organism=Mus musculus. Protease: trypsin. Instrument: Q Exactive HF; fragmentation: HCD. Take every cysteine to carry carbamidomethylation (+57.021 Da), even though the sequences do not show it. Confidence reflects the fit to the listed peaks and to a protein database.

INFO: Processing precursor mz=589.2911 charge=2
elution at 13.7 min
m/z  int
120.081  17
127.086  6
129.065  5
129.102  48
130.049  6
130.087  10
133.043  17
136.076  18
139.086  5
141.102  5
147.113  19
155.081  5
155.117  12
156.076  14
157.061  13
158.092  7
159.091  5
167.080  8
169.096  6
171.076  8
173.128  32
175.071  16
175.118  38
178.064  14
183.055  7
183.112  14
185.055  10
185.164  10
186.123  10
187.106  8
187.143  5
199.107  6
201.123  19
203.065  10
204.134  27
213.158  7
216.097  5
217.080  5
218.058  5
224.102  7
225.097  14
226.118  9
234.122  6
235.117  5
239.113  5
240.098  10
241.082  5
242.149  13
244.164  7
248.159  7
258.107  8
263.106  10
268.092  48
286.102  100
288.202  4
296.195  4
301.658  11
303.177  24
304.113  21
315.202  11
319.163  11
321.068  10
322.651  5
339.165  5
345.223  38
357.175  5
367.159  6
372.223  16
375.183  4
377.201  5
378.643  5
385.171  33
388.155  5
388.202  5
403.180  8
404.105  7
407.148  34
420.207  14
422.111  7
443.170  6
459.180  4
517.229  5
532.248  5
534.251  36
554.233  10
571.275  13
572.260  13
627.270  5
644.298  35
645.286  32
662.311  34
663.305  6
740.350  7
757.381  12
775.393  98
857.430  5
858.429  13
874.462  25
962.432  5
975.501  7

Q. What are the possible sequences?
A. DSTVLQNTDGK - almost certain

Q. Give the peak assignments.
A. 129.102 is y1-H2O, 130.087 is y1-NH3, 147.113 is y1, 173.128 is int. TV-CO, 175.071 is a2, 183.112 is int. TV-H2O, 185.055 is b2-H2O, 185.164 is int. VL-CO, 186.123 is y2-H2O, 187.106 is y2-NH3, 201.123 is int. TV, 203.065 is b2, 204.134 is y2, 213.158 is int. VL, 216.097 is int. NT, 217.080 is int. TD, 242.149 is int. LQ, 286.102 is b3-H2O, 304.113 is b3, 319.163 is y3, 322.651 is y6-H2O^2, 385.171 is b4-H2O, 388.202 is y7^2, 403.180 is b4, 420.207 is y4, 459.180 is int. QNTD, 517.229 is y5-NH3, 534.251 is y5, 644.298 is y6-H2O, 645.286 is y6-NH3, 662.311 is y6, 740.350 is b7-H2O, 757.381 is y7-H2O, 775.393 is y7, 857.430 is y8-NH3, 874.462 is y8, 975.501 is y9

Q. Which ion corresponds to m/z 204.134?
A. The peak at m/z 204.134 is the ion y2, which here means the last 2 residues (GK), charge 1+.

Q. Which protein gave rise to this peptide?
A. Lactotransferrin (Ltf, P08071), residues 563 to 573.

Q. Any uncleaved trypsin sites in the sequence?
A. Count: 0.